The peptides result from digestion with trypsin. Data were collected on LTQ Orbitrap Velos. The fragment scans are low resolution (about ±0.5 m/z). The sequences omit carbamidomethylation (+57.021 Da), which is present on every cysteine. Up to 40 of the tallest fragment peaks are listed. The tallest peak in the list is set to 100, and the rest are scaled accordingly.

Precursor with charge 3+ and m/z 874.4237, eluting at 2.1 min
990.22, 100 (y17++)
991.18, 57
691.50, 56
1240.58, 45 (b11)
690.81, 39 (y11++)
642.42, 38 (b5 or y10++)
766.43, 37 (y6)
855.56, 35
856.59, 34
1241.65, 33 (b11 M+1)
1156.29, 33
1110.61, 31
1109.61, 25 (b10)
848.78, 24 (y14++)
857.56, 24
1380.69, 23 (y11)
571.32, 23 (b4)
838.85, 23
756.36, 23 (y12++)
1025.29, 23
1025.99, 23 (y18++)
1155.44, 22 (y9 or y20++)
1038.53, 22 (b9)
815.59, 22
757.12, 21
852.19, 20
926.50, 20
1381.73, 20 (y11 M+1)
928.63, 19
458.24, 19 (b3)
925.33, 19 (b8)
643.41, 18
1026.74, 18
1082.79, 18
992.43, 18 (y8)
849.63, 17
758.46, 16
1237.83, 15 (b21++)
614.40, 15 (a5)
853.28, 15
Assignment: FYFIAPDALAMPQYILDM[+15.9949]LDEK as its M+1 isotope (confidence 0.75) or FYFIAPDALAMPQ[+0.9840]YILDM[+15.9949]LDEK (confidence 0.10)
The 1 Da shift has two readings: isotope or deamidation.
Precursor neutral mass: 2620.249 Da (M+1 peak)